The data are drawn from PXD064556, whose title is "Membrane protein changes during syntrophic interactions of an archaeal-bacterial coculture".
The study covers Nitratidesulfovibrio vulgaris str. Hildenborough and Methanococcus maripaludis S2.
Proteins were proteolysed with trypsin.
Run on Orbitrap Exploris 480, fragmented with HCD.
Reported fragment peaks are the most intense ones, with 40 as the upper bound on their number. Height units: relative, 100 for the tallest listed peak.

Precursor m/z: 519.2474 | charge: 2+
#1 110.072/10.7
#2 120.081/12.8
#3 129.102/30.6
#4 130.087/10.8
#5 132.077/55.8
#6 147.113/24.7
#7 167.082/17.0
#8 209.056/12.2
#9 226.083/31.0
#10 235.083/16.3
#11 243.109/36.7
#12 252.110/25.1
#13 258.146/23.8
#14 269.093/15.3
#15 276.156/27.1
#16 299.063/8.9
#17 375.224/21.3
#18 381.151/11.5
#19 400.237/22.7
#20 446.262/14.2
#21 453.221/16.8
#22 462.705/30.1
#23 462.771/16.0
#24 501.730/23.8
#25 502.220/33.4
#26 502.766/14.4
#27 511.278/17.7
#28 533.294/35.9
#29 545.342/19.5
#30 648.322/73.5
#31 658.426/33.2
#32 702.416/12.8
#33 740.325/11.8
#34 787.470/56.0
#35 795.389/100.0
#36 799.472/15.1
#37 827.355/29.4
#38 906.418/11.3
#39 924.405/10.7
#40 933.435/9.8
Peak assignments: 147.113 y1 +K | 276.156 y2 +E | 375.224 y3 +V | 446.262 y4 +A | 533.294 y5 +S | 648.322 y6 +D | 795.389 y7 +F | 243.109 b2 +NQ | 129.102 y1-H2O | 130.087 y1-NH3 | 258.146 y2-H2O | 906.418 y8-NH3 | 453.221 y8-H2O++ | 226.083 b2-NH3 | 120.081 F immonium
Call: NQFDSAVEK (90%)
Modifications: none
Molecular formula: C44H68N12O17
Precursor error: -2.2 ppm
Share of listed intensity explained: 47%
Bond coverage: 7 of 8
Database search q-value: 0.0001
Protein match: Elp3/MiaA/NifB-like radical SAM core domain-containing protein (MMP1014, Q6LYH7)
Location: 84-92
Organism: Methanococcus maripaludis
Precursor neutral mass: 1036.480 Da
Probably mixed in: NHEILIGSR [z=2] - 252.110 b2 | 381.151 b3 | 545.342 y5 | 658.426 y6 | 787.470 y7